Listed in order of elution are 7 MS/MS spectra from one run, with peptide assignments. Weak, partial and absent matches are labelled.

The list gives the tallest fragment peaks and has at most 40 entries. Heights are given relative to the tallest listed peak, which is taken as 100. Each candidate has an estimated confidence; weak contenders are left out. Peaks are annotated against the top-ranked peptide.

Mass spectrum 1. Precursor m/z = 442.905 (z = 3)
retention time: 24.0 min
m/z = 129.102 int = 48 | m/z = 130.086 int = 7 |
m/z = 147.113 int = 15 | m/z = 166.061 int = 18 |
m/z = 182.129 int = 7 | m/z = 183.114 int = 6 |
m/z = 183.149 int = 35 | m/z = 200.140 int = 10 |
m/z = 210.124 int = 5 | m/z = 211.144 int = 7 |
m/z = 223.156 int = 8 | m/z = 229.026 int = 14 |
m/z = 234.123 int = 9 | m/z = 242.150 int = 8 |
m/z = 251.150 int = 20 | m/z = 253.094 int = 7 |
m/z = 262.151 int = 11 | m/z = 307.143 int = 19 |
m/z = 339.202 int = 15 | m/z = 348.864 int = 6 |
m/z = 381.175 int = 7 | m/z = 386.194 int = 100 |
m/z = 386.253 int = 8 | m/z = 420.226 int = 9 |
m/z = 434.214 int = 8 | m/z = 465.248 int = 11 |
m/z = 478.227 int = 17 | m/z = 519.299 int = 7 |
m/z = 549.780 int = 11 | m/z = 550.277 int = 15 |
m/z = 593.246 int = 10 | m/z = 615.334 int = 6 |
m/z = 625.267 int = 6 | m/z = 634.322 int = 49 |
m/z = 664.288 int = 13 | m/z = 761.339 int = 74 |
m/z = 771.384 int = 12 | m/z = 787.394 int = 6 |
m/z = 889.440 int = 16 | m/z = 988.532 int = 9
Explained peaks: 262.151 is y2+; 478.227 is y4+; 593.246 is y5+; 664.288 is y6+; 761.339 is y7+; 381.175 is y7++; 889.440 is y8+; 615.334 is y11++; 211.144 is b2+; 339.202 is b3+; 549.780 is y10-H2O++; 550.277 is y10-NH3++; 183.149 is a2+
Suggested sequence: PIQVKPADSESR
How sure: 99%
Chemical formula: C56H95N17O20; Intensity explained: 35%; Bonds covered: 9 of 11; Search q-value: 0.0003

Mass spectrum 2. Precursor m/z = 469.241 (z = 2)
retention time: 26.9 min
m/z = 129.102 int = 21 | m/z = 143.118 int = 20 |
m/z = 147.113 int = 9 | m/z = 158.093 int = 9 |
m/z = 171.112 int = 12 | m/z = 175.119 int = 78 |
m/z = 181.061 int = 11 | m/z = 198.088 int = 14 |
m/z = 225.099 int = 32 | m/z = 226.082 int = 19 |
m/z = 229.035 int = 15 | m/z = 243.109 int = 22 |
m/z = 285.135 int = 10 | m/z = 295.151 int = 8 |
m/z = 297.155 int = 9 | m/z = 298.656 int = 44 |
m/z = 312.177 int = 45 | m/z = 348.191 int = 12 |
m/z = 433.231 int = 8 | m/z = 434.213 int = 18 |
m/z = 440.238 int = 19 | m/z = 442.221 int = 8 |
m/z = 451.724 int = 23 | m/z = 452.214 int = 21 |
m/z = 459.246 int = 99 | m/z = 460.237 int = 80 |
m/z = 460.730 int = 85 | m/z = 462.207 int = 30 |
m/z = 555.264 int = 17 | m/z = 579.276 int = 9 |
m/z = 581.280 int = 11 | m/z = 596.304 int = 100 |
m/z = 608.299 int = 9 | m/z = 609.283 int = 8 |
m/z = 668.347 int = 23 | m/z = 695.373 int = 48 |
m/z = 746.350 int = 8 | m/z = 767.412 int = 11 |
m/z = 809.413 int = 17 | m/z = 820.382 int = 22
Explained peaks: 175.119 is y1+; 312.177 is y2+; 459.246 is y3+; 596.304 is y4+; 298.656 is y4++; 695.373 is y5+; 348.191 is y5++; 809.413 is y6+; 243.109 is b2+; 158.093 is y1-NH3+; 295.151 is y2-NH3+; 442.221 is y3-NH3+; 579.276 is y4-NH3+; 225.099 is b2-H2O+; 226.082 is b2-NH3+; 462.207 is b4-NH3+; 608.299 is b5-H2O+; 609.283 is b5-NH3+; 460.237 is p-H2O++; 460.730 is p-NH3++; 285.135 is internal HF
Suggested sequence: QNVHFHR
How sure: 99%
Chemical formula: C41H60N16O10; Intensity explained: 73%; Bonds covered: 6 of 6; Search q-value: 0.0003; Protein match: Calcium/calmodulin-dependent protein kinase type II subunit delta (CAMK2D, Q13557)

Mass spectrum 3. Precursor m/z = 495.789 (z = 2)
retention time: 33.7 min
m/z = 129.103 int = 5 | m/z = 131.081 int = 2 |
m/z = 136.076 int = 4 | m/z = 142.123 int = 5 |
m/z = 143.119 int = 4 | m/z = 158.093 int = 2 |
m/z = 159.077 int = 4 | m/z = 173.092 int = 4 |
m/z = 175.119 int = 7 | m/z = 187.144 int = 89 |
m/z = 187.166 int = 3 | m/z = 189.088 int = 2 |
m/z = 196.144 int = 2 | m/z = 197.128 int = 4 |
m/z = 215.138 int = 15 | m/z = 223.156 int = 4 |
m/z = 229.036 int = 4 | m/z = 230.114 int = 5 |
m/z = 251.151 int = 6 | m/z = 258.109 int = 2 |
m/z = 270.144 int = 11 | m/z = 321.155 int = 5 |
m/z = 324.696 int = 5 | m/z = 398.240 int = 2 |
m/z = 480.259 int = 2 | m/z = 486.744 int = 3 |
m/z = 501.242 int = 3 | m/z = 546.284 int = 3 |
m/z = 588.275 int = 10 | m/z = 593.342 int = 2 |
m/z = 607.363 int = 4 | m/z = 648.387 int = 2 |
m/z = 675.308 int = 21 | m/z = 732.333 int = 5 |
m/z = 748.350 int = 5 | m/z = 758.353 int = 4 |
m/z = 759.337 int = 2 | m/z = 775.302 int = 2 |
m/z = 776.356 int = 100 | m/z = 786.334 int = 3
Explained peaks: 173.092 is y2+; 270.144 is y3+; 398.240 is y4+; 648.387 is y6+; 324.696 is y6++; 159.077 is b2+; 230.114 is b3+; 480.259 is b5+; 593.342 is b6+; 131.081 is a2+
Suggested sequence: SAAIHLKPPG
How sure: 90%
Chemical formula: C45H75N13O12; Intensity explained: 11%; Bonds covered: 7 of 9; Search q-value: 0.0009; Protein match: PHD finger protein 24 (PHF24, Q9UPV7)

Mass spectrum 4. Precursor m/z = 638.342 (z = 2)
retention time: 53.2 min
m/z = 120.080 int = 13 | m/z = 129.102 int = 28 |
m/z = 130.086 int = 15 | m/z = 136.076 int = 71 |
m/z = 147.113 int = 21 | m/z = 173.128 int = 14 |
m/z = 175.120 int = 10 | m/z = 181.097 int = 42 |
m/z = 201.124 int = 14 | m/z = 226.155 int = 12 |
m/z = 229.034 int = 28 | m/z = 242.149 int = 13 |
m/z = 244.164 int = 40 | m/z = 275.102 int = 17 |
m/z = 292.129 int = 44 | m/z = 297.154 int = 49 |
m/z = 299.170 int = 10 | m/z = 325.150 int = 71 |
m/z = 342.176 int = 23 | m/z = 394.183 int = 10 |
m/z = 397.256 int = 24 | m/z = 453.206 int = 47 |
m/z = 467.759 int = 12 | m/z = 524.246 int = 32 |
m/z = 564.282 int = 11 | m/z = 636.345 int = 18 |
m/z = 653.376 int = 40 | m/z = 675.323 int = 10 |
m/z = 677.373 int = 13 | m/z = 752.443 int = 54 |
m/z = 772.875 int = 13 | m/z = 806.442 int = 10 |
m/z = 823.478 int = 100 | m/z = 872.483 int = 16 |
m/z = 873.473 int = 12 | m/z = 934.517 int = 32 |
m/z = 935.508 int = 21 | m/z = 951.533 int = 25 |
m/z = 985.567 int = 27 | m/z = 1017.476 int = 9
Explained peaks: 147.113 is y1+; 397.256 is y3+; 653.376 is y5+; 752.443 is y6+; 823.478 is y7+; 951.533 is y8+; 325.150 is b4+; 453.206 is b5+; 524.246 is b6+; 129.102 is y1-H2O+; 130.086 is y1-NH3+; 636.345 is y5-NH3+; 806.442 is y7-NH3+; 934.517 is y8-NH3+; 467.759 is y8-NH3++; 297.154 is a4+; 242.149 is internal LQ; 299.170 is internal GLQ; 394.183 is internal QQH
Suggested sequence: GN[-17.0265]GLQAVQQHIK
How sure: 60%
Could also be: GNGLQ[-17.0265]AVQQHIK, probability 10%
These differ only in where the modification sits.

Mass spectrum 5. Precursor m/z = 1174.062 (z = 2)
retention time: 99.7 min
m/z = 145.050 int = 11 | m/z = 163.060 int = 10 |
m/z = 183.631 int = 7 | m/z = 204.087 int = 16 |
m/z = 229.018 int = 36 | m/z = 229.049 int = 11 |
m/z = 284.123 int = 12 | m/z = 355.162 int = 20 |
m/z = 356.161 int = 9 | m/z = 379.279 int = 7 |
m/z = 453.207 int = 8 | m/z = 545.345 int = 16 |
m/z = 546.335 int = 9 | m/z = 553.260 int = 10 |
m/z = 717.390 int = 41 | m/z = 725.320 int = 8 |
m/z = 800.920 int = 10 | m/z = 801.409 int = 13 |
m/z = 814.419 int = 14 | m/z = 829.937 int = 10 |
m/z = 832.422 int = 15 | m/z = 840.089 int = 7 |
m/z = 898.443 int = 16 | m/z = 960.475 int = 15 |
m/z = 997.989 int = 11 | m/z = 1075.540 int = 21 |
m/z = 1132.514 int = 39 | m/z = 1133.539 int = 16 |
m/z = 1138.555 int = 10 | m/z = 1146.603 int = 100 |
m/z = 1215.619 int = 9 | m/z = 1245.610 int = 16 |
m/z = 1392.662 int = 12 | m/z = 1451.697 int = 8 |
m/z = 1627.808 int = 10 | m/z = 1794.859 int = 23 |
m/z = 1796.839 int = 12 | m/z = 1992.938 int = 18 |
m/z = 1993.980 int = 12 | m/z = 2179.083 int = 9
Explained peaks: 545.345 is y5+; 717.390 is y7+; 832.422 is y8+; 960.475 is y9+; 1132.514 is y11+; 1245.610 is y12+; 1392.662 is y13+; 1794.859 is y17+; 1992.938 is y19+; 1138.555 is y22++; 355.162 is b4+; 553.260 is b6+; 1215.619 is b12+; 814.419 is y8-H2O+; 284.123 is internal PGE
Suggested sequence: APGEPTPASFFIGDQN[+0.9840]GDAVLSR
How sure: 90%
Chemical formula: C103H155N27O36; Intensity explained: 41%; Bonds covered: 10 of 22; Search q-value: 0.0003; Protein match: Centrosomal protein of 170 kDa protein B (CEP170B, Q9Y4F5)

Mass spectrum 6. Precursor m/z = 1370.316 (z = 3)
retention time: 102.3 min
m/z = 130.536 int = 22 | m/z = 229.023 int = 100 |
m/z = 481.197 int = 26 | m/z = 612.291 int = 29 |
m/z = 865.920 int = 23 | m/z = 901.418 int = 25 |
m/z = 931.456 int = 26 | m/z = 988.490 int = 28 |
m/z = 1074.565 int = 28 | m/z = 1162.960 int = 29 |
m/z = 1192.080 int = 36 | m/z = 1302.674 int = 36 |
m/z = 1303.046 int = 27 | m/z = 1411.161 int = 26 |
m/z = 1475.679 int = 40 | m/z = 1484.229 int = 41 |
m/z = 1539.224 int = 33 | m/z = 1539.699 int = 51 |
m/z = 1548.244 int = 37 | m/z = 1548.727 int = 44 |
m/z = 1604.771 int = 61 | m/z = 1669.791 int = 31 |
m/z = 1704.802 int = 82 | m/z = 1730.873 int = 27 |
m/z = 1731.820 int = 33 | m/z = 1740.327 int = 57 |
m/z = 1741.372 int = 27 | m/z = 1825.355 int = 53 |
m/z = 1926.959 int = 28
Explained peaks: 1074.565 is y9+; 1302.674 is y11+; 1730.873 is y15+; 865.920 is y15++; 931.456 is y16++; 1548.244 is y26++; 1604.771 is y27++; 1704.802 is y29++; 1740.327 is y30++; 1825.355 is y32++; 901.418 is b9+; 1411.161 is y24-NH3++; 1539.224 is y26-H2O++; 1539.699 is y26-NH3++; 1731.820 is y30-NH3++; 612.291 is b6-H2O+
Suggested sequence: EQTTGLAAELQ[+0.9840]QQQAEYEDLMGQKDDLNSQLQESLR
How sure: 20%
Could also be: EQTTGLAAELQQ[+0.9840]QQAEYEDLMGQKDDLNSQLQESLR, probability 15%; EQTTGLAAELQQQ[+0.9840]QAEYEDLMGQKDDLNSQLQESLR, probability 15%; EQTTGLAAELQQQQ[+0.9840]AEYEDLMGQKDDLNSQLQESLR, probability 15%
These differ only in where the modification sits.

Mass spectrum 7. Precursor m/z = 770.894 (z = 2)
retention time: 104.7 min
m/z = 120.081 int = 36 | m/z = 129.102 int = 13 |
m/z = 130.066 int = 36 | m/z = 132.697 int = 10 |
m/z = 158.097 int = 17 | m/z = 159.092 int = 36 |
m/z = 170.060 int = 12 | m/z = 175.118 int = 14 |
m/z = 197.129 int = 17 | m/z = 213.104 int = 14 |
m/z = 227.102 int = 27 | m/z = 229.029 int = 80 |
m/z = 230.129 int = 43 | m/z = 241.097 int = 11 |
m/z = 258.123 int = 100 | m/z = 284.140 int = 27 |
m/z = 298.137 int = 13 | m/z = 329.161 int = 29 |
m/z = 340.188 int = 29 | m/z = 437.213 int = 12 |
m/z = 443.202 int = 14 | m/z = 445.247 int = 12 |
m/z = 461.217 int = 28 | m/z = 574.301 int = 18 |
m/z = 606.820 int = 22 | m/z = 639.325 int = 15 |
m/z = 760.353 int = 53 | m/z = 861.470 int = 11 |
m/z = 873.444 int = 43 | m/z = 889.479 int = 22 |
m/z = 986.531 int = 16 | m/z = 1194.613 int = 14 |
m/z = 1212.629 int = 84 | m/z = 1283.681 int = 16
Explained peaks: 461.217 is y4+; 574.301 is y5+; 760.353 is y7+; 873.444 is y8+; 986.531 is y9+; 1212.629 is y11+; 606.820 is y11++; 1283.681 is y12+; 258.123 is b2+; 329.161 is b3+; 443.202 is y4-H2O+; 1194.613 is y11-H2O+; 230.129 is a2+; 227.102 is internal PE; 340.188 is internal PEL; 437.213 is internal GELH; 120.081 is immonium F; 159.092 is immonium W
Suggested sequence: WAAPELLGELHGTF
How sure: 99%
Chemical formula: C73H105N17O20; Intensity explained: 66%; Bonds covered: 7 of 13; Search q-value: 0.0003; Protein match: Serine/threonine-protein kinase LMTK3 (LMTK3, Q96Q04)

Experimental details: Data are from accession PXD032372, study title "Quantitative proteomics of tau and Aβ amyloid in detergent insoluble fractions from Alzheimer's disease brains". Sample species: Homo sapiens. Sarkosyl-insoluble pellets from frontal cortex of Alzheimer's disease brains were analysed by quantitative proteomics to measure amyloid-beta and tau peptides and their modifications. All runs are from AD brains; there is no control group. Sample details: material: frontal cortex; clinical group: Alzheimer's disease. The sample was digested using trypsin. Spectra were recorded on Orbitrap Eclipse using HCD fragmentation.